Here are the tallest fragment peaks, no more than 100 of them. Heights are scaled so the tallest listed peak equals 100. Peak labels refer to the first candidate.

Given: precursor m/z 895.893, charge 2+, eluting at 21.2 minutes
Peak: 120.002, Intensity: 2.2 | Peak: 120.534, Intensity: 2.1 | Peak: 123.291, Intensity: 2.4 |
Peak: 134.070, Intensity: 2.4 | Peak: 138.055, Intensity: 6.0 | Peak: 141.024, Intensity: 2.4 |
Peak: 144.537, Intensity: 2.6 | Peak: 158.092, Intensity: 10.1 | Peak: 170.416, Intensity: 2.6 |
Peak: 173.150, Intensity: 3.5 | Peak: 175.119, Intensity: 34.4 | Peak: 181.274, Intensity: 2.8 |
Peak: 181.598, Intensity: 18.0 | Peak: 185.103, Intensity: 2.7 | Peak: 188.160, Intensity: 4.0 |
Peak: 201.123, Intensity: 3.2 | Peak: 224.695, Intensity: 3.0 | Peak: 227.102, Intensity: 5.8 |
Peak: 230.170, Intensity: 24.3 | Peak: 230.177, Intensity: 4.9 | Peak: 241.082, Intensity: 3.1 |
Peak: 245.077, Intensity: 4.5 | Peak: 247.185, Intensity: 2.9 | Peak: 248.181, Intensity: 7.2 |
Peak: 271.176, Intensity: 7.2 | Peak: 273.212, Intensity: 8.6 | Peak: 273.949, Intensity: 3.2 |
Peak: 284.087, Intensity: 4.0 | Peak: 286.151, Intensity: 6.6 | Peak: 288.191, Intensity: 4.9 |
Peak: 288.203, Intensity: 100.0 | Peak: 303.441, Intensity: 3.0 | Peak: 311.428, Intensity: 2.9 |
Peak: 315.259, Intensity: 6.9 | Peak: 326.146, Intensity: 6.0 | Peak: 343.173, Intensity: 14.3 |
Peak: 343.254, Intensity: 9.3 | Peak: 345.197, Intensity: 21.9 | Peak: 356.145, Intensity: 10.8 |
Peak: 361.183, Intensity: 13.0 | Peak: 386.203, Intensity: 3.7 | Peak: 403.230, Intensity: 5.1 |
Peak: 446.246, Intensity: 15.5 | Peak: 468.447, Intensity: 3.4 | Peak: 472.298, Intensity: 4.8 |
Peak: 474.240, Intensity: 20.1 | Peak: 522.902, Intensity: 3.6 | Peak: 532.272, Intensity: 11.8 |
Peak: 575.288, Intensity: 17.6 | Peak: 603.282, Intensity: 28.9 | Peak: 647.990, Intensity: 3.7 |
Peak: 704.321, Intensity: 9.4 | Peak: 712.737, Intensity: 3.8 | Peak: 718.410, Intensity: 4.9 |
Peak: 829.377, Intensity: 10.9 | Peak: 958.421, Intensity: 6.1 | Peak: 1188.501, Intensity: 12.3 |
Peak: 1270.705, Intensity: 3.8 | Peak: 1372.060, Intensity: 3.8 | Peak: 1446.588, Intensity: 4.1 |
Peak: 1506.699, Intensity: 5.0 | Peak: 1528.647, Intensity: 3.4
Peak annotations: y1-NH3 = 158.092; y1 = 175.119; EP internal = 227.102; intact tag = 230.170; DE internal = 245.077; y2-NH3 = 271.176; y2 = 288.203; b1 = 345.197; EEP internal = 356.145; y3-NH3 = 386.203; y3 = 403.230; a2 = 446.246; b2 = 474.240; y4 = 532.272; a3 = 575.288; b3 = 603.282; y6 = 704.321; b5 = 829.377; b6 = 958.421; y10 = 1188.501; y12 = 1446.588
Candidate: [+229.1629]-DEEPEEEGDEDLR
Confidence: firm, 99%
Monoisotopic mass: 1789.7693 Da | Matched intensity: 64% | Backbone bonds with an ion: 10 of 12 | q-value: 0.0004 | Protein: Similar to RIKEN cDNA G630009D10 gene (Predicted) (Vash1, A6JE62) | Species: Rattus norvegicus | Precursor neutral mass: 1789.771 Da

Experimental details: Material from Rattus norvegicus was analysed. Conditions of this sample: material: whole brain. Digestion protease: trypsin. The instrument in this experiment was Orbitrap Fusion; ions were fragmented by HCD.